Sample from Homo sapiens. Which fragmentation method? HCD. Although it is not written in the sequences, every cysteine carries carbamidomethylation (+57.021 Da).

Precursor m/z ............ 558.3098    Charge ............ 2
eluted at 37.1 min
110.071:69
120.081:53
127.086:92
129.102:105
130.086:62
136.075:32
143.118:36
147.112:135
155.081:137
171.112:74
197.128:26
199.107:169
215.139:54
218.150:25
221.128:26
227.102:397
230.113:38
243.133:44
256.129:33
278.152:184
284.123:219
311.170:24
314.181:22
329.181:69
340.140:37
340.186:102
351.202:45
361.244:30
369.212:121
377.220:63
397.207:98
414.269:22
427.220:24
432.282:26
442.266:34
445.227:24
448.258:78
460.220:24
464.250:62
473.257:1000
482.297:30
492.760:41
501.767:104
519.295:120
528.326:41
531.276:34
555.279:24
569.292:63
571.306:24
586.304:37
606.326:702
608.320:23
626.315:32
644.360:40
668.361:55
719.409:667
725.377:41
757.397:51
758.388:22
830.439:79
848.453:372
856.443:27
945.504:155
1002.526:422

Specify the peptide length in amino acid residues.
11 residues.

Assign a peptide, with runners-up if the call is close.
IGPEISAAVMK, 99%

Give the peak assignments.
127.086  internal GP-CO
129.102  y1-H2O
130.086  y1-NH3
143.118  a2
147.112  y1
155.081  internal GP
171.112  b2
199.107  internal PE-CO
215.139  internal EI-CO
227.102  internal PE
230.113  internal SAA
243.133  internal EI
278.152  y2
284.123  internal GPE
329.181  internal SAAV
340.186  internal PEI
351.202  y7-H2O++
369.212  a4
377.220  y3
397.207  b4
427.220  internal PEIS
448.258  y4
464.250  y9-H2O++
473.257  y9++
492.760  y10-H2O++
501.767  y10++
519.295  y5
569.292  internal PEISAA
606.326  y6
668.361  b7
719.409  y7
830.439  y8-H2O
848.453  y8
945.504  y9
1002.526  y10

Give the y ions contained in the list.
y1, y2, y3, y4, y5, y6, y7, y8, y9 and y10.

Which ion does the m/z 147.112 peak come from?
The m/z 147.112 peak is y1, meaning the last residue (K), charge 1+.

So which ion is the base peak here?
The ion at m/z 473.257 is y9++, corresponding to the last 9 residues (PEISAAVMK), charge 2+.

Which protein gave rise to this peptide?
Isocitrate dehydrogenase [NAD] subunit alpha, mitochondrial (IDH3A, P50213), residues 42 to 52.